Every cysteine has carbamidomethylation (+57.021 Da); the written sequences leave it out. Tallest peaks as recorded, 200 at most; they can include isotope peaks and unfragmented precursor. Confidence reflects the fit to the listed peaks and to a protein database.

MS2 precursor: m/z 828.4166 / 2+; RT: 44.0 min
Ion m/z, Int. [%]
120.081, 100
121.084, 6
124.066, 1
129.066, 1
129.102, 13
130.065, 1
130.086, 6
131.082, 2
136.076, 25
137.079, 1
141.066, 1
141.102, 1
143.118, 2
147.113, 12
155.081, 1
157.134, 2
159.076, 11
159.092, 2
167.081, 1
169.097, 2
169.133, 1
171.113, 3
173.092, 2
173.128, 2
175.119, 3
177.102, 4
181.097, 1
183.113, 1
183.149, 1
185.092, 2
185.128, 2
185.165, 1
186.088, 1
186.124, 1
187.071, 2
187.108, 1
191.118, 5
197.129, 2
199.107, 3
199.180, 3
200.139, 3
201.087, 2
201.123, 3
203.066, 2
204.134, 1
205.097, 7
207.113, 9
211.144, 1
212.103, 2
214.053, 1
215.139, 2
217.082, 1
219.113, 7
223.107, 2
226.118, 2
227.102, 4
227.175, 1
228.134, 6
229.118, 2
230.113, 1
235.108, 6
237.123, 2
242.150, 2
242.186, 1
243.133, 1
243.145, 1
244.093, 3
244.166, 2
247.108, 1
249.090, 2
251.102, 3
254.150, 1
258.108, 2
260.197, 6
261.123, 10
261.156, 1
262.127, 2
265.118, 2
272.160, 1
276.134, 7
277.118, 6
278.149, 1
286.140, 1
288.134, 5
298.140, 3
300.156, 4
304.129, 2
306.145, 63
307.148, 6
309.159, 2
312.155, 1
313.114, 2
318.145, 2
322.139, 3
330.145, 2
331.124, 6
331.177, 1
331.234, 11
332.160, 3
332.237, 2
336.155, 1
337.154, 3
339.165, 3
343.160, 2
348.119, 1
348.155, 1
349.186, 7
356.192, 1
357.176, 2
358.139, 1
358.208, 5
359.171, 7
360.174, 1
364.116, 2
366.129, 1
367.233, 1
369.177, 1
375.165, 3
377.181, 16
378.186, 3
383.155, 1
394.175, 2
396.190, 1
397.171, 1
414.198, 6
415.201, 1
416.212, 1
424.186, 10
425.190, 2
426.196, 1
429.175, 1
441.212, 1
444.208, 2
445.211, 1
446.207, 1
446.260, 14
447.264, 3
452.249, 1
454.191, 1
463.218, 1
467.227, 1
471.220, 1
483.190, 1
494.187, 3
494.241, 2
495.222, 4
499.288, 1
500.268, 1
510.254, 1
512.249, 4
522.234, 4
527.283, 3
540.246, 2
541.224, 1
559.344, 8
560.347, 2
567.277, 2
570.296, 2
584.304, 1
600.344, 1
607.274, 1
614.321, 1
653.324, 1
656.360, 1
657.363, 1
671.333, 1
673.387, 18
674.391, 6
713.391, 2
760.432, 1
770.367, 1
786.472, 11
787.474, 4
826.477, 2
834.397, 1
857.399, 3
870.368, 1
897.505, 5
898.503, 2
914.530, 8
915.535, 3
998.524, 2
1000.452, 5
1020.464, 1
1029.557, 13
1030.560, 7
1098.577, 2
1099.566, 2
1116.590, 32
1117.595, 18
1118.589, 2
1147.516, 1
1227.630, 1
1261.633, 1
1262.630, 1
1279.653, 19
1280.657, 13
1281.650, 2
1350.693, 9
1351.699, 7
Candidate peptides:
- TGFAYSDQINLDALK [0.99]
Monoisotopic mass: 1654.8203 Da
Precursor error: -1.0 ppm
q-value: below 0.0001
Measured neutral mass: 1654.819 Da
Order taken from the database: T1-G2
Marked peaks:
* 120.081 = imm(F)
* 121.084 = imm(F) M+1
* 129.102 = y1-H2O
* 130.086 = y1-NH3
* 131.082 = a2
* 136.076 = imm(Y)
* 137.079 = imm(Y) M+1
* 141.066 = b2-H2O
* 147.113 = y1
* 157.134 = internal AL-CO
* 159.076 = b2
* 177.102 = internal GF-CO
* 185.128 = internal AL
* 187.071 = internal DA
* 191.118 = internal FA-CO
* 200.139 = internal IN-CO
* 201.123 = internal LD-CO
* 203.066 = internal SD
* 205.097 = internal GF
* 207.113 = internal AY-CO
* 219.113 = internal FA
* 223.107 = internal YS-CO
* 228.134 = internal IN
* 229.118 = internal LD
* 235.108 = internal AY
* 242.150 = internal QI
* 242.186 = y2-H2O
* 244.093 = internal DQ
* 251.102 = internal YS
* 260.197 = y2
* 276.134 = internal GFA
* 278.149 = a3
* 288.134 = b3-H2O
* 300.156 = internal LDA
* 304.129 = internal AYS-H2O
* 306.145 = b3
* 307.148 = b3 M+1
* 313.114 = internal SDQ-H2O
* 322.139 = internal AYS
* 331.124 = internal SDQ
* 331.234 = y3
* 332.237 = y3 M+1
* 343.160 = internal NLD
* 348.119 = internal YSD-H2O
* 349.186 = a4
* 356.192 = internal QIN
* 357.176 = internal DQI
* 359.171 = b4-H2O
* 360.174 = b4-H2O M+1
* 366.129 = internal YSD
* 377.181 = b4
* 378.186 = b4 M+1
* 414.198 = internal NLDA
* 415.201 = internal NLDA M+1
* 444.208 = internal SDQI
* 445.211 = internal SDQI M+1
* 446.260 = y4
* 447.264 = y4 M+1
* 471.220 = internal DQIN
* 494.187 = internal YSDQ
* 512.249 = a5
* 522.234 = b5-H2O
* 540.246 = b5
* 559.344 = y5
* 560.347 = y5 M+1
* 656.360 = y6-NH3
* 657.363 = y6-NH3 M+1
* 673.387 = y6
* 674.391 = y6 M+1
* 786.472 = y7
* 787.474 = y7 M+1
* 870.368 = b8
* 897.505 = y8-NH3
* 898.503 = y8-NH3 M+1
* 914.530 = y8
* 915.535 = y8 M+1
* 1029.557 = y9
* 1030.560 = y9 M+1
* 1098.577 = y10-H2O
* 1099.566 = y10-NH3
* 1116.590 = y10
* 1117.595 = y10 M+1
* 1118.589 = y10 M+2
* 1261.633 = y11-H2O
* 1262.630 = y11-NH3
* 1279.653 = y11
* 1280.657 = y11 M+1
* 1281.650 = y11 M+2
* 1350.693 = y12
* 1351.699 = y12 M+1
Probable co-eluting peptide: AGRIDTVLGDASALEEGLLNKPGGK (3+, m/z 827.78): b2 129.066, y2 204.134, y3 261.156, y4 358.208, y6 600.344, b6 614.321, b7 713.391, b8 826.477, b10 998.524, b13 1227.630

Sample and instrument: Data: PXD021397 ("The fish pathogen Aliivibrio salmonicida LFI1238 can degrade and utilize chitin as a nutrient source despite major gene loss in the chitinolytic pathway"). This one is from Aliivibrio salmonicida LFI1238. The sample: strain: LFI1238; medium: minimal medium with 1% beta-chitin as sole carbon source; time: mid-exponential phase. The proteins were cleaved with trypsin. Fragmentation by HCD; spectra measured on Q Exactive.